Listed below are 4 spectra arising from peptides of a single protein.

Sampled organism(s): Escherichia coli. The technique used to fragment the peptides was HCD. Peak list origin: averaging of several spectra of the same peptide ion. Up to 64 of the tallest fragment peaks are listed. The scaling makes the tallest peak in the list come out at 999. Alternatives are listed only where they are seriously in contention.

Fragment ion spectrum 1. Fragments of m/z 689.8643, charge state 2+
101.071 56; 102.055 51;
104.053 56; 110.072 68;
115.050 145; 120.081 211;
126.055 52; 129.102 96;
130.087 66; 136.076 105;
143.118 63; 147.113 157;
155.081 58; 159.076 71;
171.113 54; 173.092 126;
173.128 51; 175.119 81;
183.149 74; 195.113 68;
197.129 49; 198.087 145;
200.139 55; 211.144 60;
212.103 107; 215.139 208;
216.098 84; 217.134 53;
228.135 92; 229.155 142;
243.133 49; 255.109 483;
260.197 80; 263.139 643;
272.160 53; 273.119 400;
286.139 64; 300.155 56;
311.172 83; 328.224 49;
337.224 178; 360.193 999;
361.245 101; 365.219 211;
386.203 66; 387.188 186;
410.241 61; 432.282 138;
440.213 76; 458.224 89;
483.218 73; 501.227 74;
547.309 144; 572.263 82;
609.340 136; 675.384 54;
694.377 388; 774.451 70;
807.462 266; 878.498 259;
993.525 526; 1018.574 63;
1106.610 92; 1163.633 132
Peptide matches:
  [Carbamyl]-ATGLDALFDATIK, 0.99
Matched peaks: 993.525 is y9 | 255.109 is b3-H2O | 273.119 is b3 | 694.377 is y6 | 807.462 is y7 | 878.498 is y8 | 120.081 is immonium F | 215.139 is int TI | 387.188 is int TGLD | 147.113 is y1 | 115.050 is b1 | 198.087 is b2-H2O | 547.309 is y5 | 432.282 is y4 | 1163.633 is y11 | 173.092 is int AT | 361.245 is y3 | 129.102 is y1-H2O | 1106.610 is y10 | 216.098 is b2 | 572.263 is b6 | 260.197 is y2 | 501.227 is b5 | 483.218 is b5-H2O | 159.076 is int TG | 386.203 is b4 | 130.087 is y1-NH3 | 286.139 is int GLD | 143.118 is int GL-CO | 155.081 is int AT-H2O | 300.155 is int LDA | 171.113 is int GL | 272.160 is int TGL | 197.129 is int TI-H2O

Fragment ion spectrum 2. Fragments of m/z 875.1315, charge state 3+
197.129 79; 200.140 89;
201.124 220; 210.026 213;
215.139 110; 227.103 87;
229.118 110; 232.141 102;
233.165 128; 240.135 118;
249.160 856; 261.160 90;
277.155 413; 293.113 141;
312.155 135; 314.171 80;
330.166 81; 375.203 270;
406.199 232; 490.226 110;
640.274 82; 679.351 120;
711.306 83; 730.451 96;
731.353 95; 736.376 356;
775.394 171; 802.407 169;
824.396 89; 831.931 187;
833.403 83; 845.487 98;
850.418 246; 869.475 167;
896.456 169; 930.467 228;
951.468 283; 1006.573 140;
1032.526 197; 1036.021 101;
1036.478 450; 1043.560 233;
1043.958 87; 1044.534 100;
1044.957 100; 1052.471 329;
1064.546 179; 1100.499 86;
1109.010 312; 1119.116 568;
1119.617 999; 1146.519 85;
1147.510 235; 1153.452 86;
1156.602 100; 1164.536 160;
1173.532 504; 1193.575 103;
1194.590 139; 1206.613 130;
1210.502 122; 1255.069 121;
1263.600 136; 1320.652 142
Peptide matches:
  LYELC[Myristoyl]EIAREELTNGGYNIGR, 0.99
Matched peaks: 249.160 is a2 | 277.155 is b2 | 736.376 is y7 | 951.468 is y9 | 850.418 is y8 | 406.199 is b3 | 831.931 is y15(2+) | 1064.546 is y10 | 775.394 is y14(2+) | 896.456 is y16(2+) | 679.351 is y6 | 232.141 is y2 | 1044.534 is y17-NH3(2+) | 731.353 is y13-NH3(2+) | 833.403 is y8-NH3 | 314.171 is int EIA

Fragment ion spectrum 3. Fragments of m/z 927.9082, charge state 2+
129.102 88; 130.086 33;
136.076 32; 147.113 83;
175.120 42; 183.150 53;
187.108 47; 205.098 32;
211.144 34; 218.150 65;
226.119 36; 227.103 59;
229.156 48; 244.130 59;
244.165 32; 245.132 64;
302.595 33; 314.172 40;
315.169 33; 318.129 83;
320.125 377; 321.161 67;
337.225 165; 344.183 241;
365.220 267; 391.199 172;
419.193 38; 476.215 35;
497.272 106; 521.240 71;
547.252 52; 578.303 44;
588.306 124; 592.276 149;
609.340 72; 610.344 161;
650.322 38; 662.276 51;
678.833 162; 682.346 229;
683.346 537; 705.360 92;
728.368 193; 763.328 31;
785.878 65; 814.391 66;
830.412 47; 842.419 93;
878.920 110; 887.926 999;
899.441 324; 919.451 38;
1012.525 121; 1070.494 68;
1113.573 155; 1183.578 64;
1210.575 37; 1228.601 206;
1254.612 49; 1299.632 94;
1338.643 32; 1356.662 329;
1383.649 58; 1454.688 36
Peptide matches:
  FGDVGADTLGHIAEAC[Phospho]AK, 0.99
Matched peaks: 320.125 is b3 | 391.199 is a4 | 878.920 is parent-H3PO4(2+) | 129.102 is y1-H2O | 147.113 is y1 | 1070.494 is b11 | 218.150 is y2 | 1183.578 is b12 | 1383.649 is b14 | 547.252 is b6 | 662.276 is b7 | 1254.612 is b13 | 314.172 is int IAE | 419.193 is b4 | 1454.688 is b15 | 476.215 is b5 | 130.086 is y1-NH3 | 205.098 is b2 | 763.328 is b8

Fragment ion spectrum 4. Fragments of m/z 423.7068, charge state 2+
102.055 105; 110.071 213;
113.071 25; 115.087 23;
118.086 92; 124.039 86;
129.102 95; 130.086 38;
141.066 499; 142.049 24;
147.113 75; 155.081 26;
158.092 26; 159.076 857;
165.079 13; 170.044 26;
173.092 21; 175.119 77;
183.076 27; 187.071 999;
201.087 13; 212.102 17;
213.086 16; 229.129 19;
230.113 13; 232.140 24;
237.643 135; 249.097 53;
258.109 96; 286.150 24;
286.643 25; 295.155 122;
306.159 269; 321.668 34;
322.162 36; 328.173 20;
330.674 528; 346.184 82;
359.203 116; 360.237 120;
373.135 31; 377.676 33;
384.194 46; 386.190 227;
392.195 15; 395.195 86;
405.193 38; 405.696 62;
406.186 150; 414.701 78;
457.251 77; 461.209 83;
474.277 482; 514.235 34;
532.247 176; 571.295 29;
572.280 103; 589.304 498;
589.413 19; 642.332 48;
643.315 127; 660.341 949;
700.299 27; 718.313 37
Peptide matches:
  GEADNGRK, 0.99
Matched peaks: 187.071 is b2 | 660.341 is y6 | 159.076 is a2 | 330.674 is y6(2+) | 589.304 is y5 | 474.277 is y4 | 386.190 is y7-H2O(2+) | 237.643 is y4(2+) | 643.315 is y6-NH3 | 295.155 is y5(2+) | 360.237 is y3 | 102.055 is immonium E | 572.280 is y5-NH3 | 258.109 is b3 | 129.102 is y1-H2O | 395.195 is y7(2+) | 414.701 is parent-H2O(2+) | 457.251 is y4-NH3 | 147.113 is y1 | 642.332 is y6-H2O | 130.086 is y1-NH3 | 322.162 is y6-NH3(2+) | 321.668 is y6-H2O(2+) | 373.135 is b4 | 571.295 is y5-H2O | 700.299 is b7 | 183.076 is int EA-H2O | 286.643 is y5-NH3(2+) | 286.150 is y5-H2O(2+) | 173.092 is int EA-CO | 328.173 is int NGR | 229.129 is y4-NH3(2+) | 201.087 is int EA | 230.113 is a3

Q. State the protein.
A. Phosphopentomutase (deoB, P0A6K6).

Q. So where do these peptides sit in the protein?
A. FGDVGADTLGHIAEACAK (23-40), GEADNGRK (41-48), LYELCEIAREELTNGGYNIGR (190-210), ATGLDALFDATIK (275-287).

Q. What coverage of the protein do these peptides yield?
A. They account for 60 of the protein's 407 residues (15%).